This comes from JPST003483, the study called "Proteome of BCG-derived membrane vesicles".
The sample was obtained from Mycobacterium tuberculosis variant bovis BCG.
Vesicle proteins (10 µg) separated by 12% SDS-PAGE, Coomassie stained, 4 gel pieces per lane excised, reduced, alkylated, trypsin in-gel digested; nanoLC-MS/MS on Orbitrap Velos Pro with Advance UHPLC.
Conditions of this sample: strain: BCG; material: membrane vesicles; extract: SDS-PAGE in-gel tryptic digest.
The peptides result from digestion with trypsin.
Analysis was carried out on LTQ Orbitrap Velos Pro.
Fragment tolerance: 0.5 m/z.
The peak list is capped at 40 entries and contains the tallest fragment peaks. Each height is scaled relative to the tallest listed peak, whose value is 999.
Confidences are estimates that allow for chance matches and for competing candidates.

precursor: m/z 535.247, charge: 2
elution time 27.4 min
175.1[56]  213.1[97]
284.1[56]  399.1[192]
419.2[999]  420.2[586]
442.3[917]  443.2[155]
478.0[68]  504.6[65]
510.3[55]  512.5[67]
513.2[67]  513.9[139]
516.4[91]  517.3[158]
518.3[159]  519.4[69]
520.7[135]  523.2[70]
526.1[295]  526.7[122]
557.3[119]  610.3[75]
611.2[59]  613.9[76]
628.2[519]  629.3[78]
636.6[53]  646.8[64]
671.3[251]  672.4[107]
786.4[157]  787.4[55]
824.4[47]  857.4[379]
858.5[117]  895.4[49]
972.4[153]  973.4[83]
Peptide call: PDADNDPVAR (99%)
Modifications: none
Formula: C43H68N14O18
Theoretical neutral mass: 1068.4836 Da
Share of listed intensity explained: 56%
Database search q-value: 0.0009
Protein: UPF0182 protein Rv3193c (Rv3193c, P9WFL3)
Measured neutral mass: 1068.479 Da
Order not shown by the fragments: P7-V8
Fragment ions: 175.1 is y1, 442.3 is y4, 557.3 is y5, 671.3 is y6, 786.4 is y7, 857.4 is y8, 972.4 is y9, 213.1 is b2, 284.1 is b3, 399.1 is b4, 628.2 is b6, 824.4 is b8, 895.4 is b9, 610.3 is b6-H2O, 526.1 is parent-H2O++, 443.2 is y4 isotope, 629.3 is b6 isotope, 672.4 is y6 isotope, 787.4 is y7 isotope, 858.5 is y8 isotope, 973.4 is y9 isotope